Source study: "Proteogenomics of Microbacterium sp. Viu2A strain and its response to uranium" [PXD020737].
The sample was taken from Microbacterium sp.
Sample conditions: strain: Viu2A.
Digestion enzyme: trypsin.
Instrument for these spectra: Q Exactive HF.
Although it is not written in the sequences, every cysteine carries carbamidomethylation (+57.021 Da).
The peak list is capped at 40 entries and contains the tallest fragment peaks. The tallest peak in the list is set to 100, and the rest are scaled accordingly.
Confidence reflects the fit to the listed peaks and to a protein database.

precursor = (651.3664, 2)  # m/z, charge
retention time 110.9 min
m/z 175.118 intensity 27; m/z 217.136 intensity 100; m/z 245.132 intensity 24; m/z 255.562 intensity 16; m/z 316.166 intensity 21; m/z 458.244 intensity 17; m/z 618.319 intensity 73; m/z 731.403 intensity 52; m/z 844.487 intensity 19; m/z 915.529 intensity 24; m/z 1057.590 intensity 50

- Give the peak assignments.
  {"175.12": "y1", "618.32": "y6", "731.40": "y7", "844.49": "y8", "915.53": "y9", "1057.59": "y11", "245.13": "b2", "316.17": "b3", "458.24": "b5", "217.14": "a2"}

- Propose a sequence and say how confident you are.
  MIAAALLGALSDR
Chance of being right: 99%